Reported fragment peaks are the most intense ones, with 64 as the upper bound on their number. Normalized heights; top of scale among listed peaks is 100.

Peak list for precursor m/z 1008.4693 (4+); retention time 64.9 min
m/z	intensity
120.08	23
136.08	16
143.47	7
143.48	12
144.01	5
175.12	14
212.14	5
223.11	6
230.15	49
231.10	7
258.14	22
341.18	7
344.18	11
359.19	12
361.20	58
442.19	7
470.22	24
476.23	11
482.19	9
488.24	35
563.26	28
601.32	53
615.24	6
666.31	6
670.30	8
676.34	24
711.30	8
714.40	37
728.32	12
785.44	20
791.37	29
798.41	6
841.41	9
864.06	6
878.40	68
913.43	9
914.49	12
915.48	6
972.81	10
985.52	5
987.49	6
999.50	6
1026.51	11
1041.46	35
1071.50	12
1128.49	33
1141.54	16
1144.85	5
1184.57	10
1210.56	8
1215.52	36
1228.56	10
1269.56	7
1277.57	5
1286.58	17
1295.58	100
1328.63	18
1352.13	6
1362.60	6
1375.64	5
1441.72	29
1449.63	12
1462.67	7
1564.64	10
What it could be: {"[+57.0215]-SITEIIAEADNNIPSEQIDKDIDSFSSYSDISDWR": "75%"}
Assigned peaks:
120.08	23	imm. F
136.08	16	imm. Y
143.47	7	?
143.48	12	?
144.01	5	?
175.12	14	y1+
212.14	5	?
223.11	6	?
230.15	49	a2+
231.10	7	int TE
258.14	22	b2+
341.18	7	b3-H2O+
344.18	11	int ITE
359.19	12	b3+
361.20	58	y2+
442.19	7	int PSEQ
470.22	24	b4-H2O+
476.23	11	y3+
482.19	9	?
488.24	35	b4+
563.26	28	y4+
601.32	53	b5+
615.24	6	?
666.31	6	?
670.30	8	int PSEQID
676.34	24	y5+
711.30	8	?
714.40	37	b6+
728.32	12	?
785.44	20	b7+
791.37	29	y6+
798.41	6	?
841.41	9	?
864.06	6	y22+++
878.40	68	y7+
913.43	9	?
914.49	12	?
915.48	6	?
972.81	10	?
985.52	5	b9+
987.49	6	?
999.50	6	?
1026.51	11	?
1041.46	35	y8+
1071.50	12	?
1128.49	33	y9+
1141.54	16	?
1144.85	5	?
1184.57	10	?
1210.56	8	?
1215.52	36	y10+
1228.56	10	?
1269.56	7	?
1277.57	5	?
1286.58	17	y22-H2O++
1295.58	100	y22++
1328.63	18	b12+
1352.13	6	y23++
1362.60	6	y11+
1375.64	5	?
1441.72	29	b13+
1449.63	12	y12+
1462.67	7	?
1564.64	10	y13+

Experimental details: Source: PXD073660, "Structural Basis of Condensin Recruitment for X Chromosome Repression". The biological material was derived from Caenorhabditis elegans. Digestion of the proteins employed trypsin. Acquisition instrument: Orbitrap Ascend.